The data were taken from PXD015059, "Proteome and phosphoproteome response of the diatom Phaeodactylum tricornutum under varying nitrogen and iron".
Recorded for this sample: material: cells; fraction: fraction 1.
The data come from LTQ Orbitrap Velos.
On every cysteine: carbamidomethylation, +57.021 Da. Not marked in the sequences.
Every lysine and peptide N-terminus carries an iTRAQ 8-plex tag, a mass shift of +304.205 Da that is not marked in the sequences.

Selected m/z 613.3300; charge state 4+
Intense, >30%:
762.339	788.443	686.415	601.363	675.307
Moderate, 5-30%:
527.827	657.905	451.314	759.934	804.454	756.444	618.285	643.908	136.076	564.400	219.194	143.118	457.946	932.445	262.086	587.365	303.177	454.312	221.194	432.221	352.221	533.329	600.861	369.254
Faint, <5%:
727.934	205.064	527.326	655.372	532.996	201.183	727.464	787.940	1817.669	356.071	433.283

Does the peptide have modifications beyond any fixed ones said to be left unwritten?
Yes. To report: oxidation on M4 and oxidation on M8.

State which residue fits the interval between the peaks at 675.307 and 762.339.
Observed 87.032, residue mass 87.032, matched to serine (S).

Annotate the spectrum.
y3 +GAR 303.18 | y4 +E 432.22 | y6 +GE 618.29 | y7 +G 675.31 | y8 +S 762.34 | y10 +GI 932.45 | b1 2+ +K 369.25 | b3 2+ +GI 454.31 | b4 2+ +M(ox) 527.83 | b5 2+ +F 601.36 | b6 2+ +I 657.91 | b7 2+ +G 686.42 | b8 2+ +M(ox) 759.93 | b9 2+ +G 788.44 | int. GM(ox) 205.06 | int. GM(ox)G 262.09

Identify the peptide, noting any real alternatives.
KGIM(ox)FIGM(ox)GISGGEEGAR (very strong, 99%)

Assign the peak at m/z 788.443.
What appears at m/z 788.443 is b9 2+, namely the first 9 residues (KGIMFIGMG), charge 2+.